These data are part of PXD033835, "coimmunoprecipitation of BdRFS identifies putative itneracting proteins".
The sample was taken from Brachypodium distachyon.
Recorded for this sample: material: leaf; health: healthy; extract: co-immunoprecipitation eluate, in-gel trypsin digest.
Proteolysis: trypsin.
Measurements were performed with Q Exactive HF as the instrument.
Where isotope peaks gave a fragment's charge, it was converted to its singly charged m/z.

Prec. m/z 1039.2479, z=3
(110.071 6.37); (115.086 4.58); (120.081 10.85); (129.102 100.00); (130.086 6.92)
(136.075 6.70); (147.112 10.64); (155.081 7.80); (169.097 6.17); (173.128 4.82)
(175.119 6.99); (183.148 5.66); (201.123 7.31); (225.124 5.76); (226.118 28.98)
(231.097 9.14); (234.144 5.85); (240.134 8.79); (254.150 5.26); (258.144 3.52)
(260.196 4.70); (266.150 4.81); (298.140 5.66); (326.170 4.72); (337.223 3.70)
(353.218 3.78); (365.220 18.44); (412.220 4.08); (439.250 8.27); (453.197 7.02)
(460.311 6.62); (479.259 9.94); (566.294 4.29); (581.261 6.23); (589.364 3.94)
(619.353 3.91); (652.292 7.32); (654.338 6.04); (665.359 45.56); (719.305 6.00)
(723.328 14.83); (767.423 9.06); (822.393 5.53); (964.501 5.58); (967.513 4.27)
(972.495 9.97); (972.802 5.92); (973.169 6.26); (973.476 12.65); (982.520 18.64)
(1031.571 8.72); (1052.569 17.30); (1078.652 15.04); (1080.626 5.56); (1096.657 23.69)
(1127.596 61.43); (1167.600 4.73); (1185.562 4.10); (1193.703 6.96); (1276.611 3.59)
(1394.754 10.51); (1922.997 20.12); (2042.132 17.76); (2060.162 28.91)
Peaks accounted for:
y1 +K: 147.112
y2 +S: 234.144
y4 +LL: 460.311
y5 +E: 589.364
y10: 1127.596
y17: 1922.997
b6: 654.338
b7 +L: 767.423
b10 +TVI: 1080.626
b11 +L: 1193.703
y1-18: 129.102
y1-17: 130.086
Matches:
- AEKPDLLTVILPQSLNKQPPESQELLSK | 0.90
Elemental formula: C139H235N35O45
Monoisotopic mass: 3114.7176 Da
Error: +1.4 ppm
Share of listed intensity explained: 33%
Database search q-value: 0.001
Protein: Uncharacterized protein (LOC100841407, I1GX33)
Neutral mass: 3114.722 Da